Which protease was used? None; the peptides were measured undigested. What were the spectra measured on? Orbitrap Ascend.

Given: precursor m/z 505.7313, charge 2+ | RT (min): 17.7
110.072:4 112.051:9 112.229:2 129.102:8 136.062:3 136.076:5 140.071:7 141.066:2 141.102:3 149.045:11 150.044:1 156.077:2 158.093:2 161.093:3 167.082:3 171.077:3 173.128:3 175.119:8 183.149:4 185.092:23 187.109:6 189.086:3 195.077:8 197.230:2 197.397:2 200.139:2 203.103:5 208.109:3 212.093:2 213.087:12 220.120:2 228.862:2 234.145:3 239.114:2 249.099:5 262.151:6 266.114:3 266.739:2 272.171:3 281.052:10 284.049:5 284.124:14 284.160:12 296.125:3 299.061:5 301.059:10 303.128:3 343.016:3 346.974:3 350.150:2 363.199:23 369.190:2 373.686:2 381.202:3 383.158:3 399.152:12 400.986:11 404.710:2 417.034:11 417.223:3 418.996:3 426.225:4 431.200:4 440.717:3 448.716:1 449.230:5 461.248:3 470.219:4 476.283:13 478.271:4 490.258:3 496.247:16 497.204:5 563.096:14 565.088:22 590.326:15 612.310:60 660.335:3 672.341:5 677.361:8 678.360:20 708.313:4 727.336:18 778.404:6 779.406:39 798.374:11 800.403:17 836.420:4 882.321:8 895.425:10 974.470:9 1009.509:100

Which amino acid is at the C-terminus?
It is arginine (R).

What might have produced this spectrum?
DPADPENPR (almost certain)

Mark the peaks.
- 612.310: y(5)
- 185.092: a(2)
- 727.336: y(6)
- 284.124: b(3)
- 399.152: b(4)
- 213.087: b(2)
- 798.374: y(7)
- 895.425: y(8)
- 195.077: b(2)-H2O
- 175.119: y(1)
- 272.171: y(2)
- 266.114: b(3)-H2O
- 369.190: y(3)-NH3
- 158.093: y(1)-NH3
Probable second peptide in the scan: ETTSNITSR, 2+, precursor 504.75. Ions: y(2) 262.151, y(3) 363.199, y(4) 476.283, y(5) 590.326, y(6) 677.361, y(7) 778.404